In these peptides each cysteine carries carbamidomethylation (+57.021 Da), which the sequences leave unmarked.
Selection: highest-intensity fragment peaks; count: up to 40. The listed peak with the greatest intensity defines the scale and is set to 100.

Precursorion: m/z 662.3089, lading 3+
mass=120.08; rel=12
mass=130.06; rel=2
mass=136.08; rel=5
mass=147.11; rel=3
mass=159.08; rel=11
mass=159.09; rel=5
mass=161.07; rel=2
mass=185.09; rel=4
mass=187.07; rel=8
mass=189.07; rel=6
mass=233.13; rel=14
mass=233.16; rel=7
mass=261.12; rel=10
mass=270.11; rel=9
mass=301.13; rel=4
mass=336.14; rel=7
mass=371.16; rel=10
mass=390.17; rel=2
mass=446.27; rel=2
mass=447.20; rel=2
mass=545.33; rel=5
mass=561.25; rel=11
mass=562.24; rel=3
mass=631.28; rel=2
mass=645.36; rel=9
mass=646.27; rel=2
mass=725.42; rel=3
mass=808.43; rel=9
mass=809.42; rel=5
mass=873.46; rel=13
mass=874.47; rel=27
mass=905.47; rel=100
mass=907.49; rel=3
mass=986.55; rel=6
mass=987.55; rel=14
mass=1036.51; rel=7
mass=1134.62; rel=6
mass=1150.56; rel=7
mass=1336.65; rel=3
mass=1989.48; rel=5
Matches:
#1 DATTPYWNMPYEQQLK | 99%
PTMs: none
Formula: C90H129N21O28S
Calculated mass: 1983.9037 Da
Precursor mass error: +0.6 ppm
Explained intensity: 64%
Bonds covered: 8 of 15
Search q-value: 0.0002
Organism: Trichoplusia ni
Peak annotations: 136.08 immonium Y, 147.11 y1, 159.08 a2, 159.09 immonium W, 187.07 b2, 233.13 int. PY-CO, 261.12 int. PY, 270.11 b3-H2O, 301.13 int. WN, 371.16 b4-H2O, 390.17 int. PYE, 447.20 int. PYW, 561.25 int. PYWN, 631.28 b6-H2O, 645.36 y5, 808.43 y6, 905.47 y7, 1036.51 y8, 1150.56 y9, 1336.65 y10

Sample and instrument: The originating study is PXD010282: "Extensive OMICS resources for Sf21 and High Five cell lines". Species in the dataset: Spodoptera frugiperda and Trichoplusia ni. Recorded for this sample: strain: High Five; material: cells; extract: tryptic peptides, high pH reversed-phase prefractionated; method: MaxQuant Andromeda peak list, HCD FTMS. The protease here was trypsin. Fragment m/z values are singly charged equivalents where a charge could be assigned, and as recorded otherwise.